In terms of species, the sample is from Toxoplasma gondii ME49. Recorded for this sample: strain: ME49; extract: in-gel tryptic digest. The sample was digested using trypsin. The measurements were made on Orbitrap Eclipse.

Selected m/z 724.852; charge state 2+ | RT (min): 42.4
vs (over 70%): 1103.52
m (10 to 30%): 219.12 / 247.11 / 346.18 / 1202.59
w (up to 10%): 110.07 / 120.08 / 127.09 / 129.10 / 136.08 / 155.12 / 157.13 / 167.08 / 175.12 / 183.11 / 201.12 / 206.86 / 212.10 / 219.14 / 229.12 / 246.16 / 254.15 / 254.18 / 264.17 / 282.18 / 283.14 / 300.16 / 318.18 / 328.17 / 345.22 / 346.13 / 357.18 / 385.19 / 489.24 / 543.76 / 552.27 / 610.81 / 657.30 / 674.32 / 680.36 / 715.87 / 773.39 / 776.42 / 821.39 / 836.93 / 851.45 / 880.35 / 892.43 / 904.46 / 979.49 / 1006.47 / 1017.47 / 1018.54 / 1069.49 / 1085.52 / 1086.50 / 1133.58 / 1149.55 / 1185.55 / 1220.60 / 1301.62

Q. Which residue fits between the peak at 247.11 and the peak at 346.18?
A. A gap of 99.07 fits valine (V), residue mass 99.07.

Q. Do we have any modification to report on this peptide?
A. Yes, the following: oxidation on M1.

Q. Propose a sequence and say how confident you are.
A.
#1 M[Oxidation]VVPNAFGQNEAR (almost certain, 99%)

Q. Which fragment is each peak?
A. 120.08 is imm. F, 175.12 is y1, 183.11 is b2-CH4SO, 212.10 is int PN, 219.12 is a2, 246.16 is y2, 247.11 is b2, 282.18 is b3-CH4SO, 283.14 is int PNA, 318.18 is a3, 328.17 is b3-H2O, 346.18 is b3, 489.24 is y4, 543.76 is y10-NH3++, 552.27 is y10++, 657.30 is y6-NH3, 674.32 is y6, 821.39 is y7, 892.43 is y8, 1006.47 is y9, 1085.52 is y10-H2O, 1086.50 is y10-NH3, 1103.52 is y10, 1202.59 is y11

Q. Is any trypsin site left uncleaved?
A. It has none.